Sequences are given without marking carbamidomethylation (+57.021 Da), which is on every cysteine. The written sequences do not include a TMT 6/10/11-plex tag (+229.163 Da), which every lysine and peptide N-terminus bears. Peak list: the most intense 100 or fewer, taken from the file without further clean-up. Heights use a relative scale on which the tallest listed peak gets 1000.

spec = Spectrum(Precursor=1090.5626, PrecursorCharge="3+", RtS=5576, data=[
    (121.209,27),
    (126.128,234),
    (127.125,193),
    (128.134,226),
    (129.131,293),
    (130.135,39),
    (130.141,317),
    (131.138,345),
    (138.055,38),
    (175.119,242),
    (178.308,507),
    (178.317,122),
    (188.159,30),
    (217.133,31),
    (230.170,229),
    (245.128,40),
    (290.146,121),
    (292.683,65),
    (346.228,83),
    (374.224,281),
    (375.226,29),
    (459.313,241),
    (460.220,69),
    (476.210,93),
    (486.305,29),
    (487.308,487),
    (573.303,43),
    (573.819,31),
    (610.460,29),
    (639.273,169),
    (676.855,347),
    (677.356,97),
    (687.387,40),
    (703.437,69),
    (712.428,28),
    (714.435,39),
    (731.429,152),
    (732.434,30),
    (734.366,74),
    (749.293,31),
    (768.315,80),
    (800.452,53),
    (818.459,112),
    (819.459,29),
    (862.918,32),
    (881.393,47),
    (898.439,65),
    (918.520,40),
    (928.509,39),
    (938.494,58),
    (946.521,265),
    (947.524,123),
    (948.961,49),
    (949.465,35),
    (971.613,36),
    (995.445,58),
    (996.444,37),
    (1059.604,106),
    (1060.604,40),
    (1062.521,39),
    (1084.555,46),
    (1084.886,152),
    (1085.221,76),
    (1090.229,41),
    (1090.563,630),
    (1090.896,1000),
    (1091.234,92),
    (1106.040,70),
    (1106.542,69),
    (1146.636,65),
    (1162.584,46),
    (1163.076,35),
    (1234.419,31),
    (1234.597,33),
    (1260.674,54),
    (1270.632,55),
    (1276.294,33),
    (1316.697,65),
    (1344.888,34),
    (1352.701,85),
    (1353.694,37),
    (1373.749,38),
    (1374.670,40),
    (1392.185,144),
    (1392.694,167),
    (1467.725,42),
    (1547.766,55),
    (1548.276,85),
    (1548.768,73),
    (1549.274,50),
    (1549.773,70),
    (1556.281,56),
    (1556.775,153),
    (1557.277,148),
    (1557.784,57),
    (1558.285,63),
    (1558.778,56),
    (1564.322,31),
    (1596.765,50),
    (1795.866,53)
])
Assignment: GSLPFSQISNLTAQEDKNIEYGEDR, 0.99
Monoisotopic mass: 3268.6617 Da | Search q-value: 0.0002 | Organism: Arabidopsis thaliana | Precursor neutral mass: 3268.666 Da | Residues whose order the peaks leave open: G1-S2, P4-F5, G22-E23
Identified fragments: 175.12: y1 | 290.15: y2 | 476.21: y4 | 639.27: y5 | 768.32: y6 | 881.39: y7 | 995.45: y8 | 1352.70: y9 | 676.86: y9^2+ | 1467.73: y10 | 734.37: y10^2+ | 1596.77: y11 | 862.92: y12^2+ | 1795.87: y13 | 898.44: y13^2+ | 948.96: y14^2+ | 1062.52: y16^2+ | 1106.04: y17^2+ | 1162.58: y18^2+ | 1392.19: y22^2+ | 374.22: b2 | 487.31: b3 | 731.43: b5 | 818.46: b6 | 946.52: b7 | 1059.60: b8 | 1146.64: b9 | 1260.67: b10 | 800.45: b6-H2O | 928.51: b7-H2O | 346.23: a2 | 459.31: a3 | 703.44: a5 | 918.52: a7 | 1084.56: precursor-H2O^3+ | 1084.89: precursor-NH3^3+ | 1090.56: precursor^3+ | 217.13: int(PF-CO) | 245.13: int(PF) | 460.22: int(PFSQ) | 573.30: int(PFSQI) | 714.44: int(KNIE) | 230.17: tag ion | 126.13: reporter ion | 127.13: reporter ion | 128.13: reporter ion | 129.13: reporter ion | 130.14: reporter ion | 130.14: reporter ion | 131.14: reporter ion | 375.23: b2 iso1 | 677.36: y9^2+ iso1 | 732.43: b5 iso1 | 819.46: b6 iso1 | 947.52: b7 iso1 | 949.47: y14^2+ iso1 | 996.44: y8 iso1 | 1060.60: b8 iso1 | 1085.22: precursor-NH3^3+ iso1 | 1090.90: precursor^3+ iso1 | 1091.23: precursor^3+ iso2 | 1106.54: y17^2+ iso1 | 1163.08: y18^2+ iso1 | 1353.69: y9 iso1 | 1392.69: y22^2+ iso1

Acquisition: Species: Arabidopsis thaliana. Recorded for this sample: strain: Col-4; material: seedlings; genotype: wild type; medium: half-strength Murashige and Skoog, 1% sucrose, agar; fraction: 5. The proteins had been digested by trypsin. Setup: Orbitrap Fusion Lumos, HCD.